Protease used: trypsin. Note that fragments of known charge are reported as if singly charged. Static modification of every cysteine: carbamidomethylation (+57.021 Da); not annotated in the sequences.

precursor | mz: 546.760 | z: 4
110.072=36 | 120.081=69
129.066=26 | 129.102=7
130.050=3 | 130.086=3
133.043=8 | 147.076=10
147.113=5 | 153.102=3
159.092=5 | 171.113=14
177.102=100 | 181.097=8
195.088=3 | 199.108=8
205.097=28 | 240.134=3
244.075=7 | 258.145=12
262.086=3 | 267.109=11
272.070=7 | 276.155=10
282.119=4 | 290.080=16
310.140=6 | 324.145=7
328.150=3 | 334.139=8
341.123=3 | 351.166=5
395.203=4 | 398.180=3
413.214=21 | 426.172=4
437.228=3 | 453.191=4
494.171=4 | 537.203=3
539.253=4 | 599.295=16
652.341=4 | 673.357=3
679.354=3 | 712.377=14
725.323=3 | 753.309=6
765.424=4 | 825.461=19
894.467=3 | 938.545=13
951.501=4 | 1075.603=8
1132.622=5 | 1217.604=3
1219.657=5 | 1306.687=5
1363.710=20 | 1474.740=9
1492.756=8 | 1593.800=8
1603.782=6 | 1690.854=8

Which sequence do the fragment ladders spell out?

Precursor m/z 546.760, charge 4+, neutral mass 2183.011 Da.

y series, C-terminal end first, starting from the mass of water plus a proton (19.018):
y1 147.113: +128.095 = K
y2 276.155: +129.042 = E
y3 413.214: +137.059 = H
y4 599.295: +186.081 = W
y5 712.377: +113.082 = L/I
y6 825.461: +113.084 = L/I
y7 938.545: +113.084 = L/I
y8 1075.603: +137.058 = H
y9 1132.622: +57.019 = G
y10 1219.657: +87.035 = S
y11 1306.687: +87.030 = S
y12 1363.710: +57.023 = G
y13 1492.756: +129.046 = E
y14 1593.800: +101.044 = T
y15 1690.854: +97.054 = P
Beyond the last y ion, up to the whole peptide (MH+): 493.16 = a stretch that the mass alone does not identify

Stepping through the b ions from the N-terminus, beginning from a proton (1.007):
b2 205.097: +204.090 = a gap (could be F + G, in either order)
b3 334.139: +129.042 = E
b4 494.171: +160.032 = C(+57.02)

Combined: [204.090 Da]ECPTEGSSGHLLLWHEK. These steps give only the mass of each gap. L = Leu or Ile.

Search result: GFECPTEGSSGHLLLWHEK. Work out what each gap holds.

204.090: GF, 204.090 by calculation
Total: 2183.011 Da calculated, 2183.011 Da from the precursor.

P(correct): 99%
Marked peaks: [(110.072, "H immonium"), (120.081, "F immonium"), (129.102, "y1-H2O"), (130.086, "y1-NH3"), (133.043, "C(cam) immonium"), (147.113, "y1"), (159.092, "W immonium"), (171.113, "int. PT-CO"), (177.102, "a2"), (181.097, "int. PT-H2O"), (195.088, "int. GH"), (199.108, "int. PT"), (205.097, "b2"), (258.145, "y2-H2O"), (262.086, "int. EC-CO"), (267.109, "int. HE"), (272.070, "int. EC-H2O"), (276.155, "y2"), (282.119, "int. SGH"), (290.080, "int. EC"), (310.140, "int. PTE-H2O"), (324.145, "int. WH"), (328.150, "int. PTE"), (334.139, "b3"), (395.203, "y3-H2O"), (413.214, "y3"), (437.228, "int. LWH"), (453.191, "int. WHE"), (494.171, "b4"), (599.295, "y4"), (673.357, "y12-H2O++"), (712.377, "y5"), (825.461, "y6"), (938.545, "y7"), (1075.603, "y8"), (1132.622, "y9"), (1219.657, "y10"), (1306.687, "y11"), (1363.710, "y12"), (1474.740, "y13-H2O"), (1492.756, "y13"), (1593.800, "y14"), (1690.854, "y15")]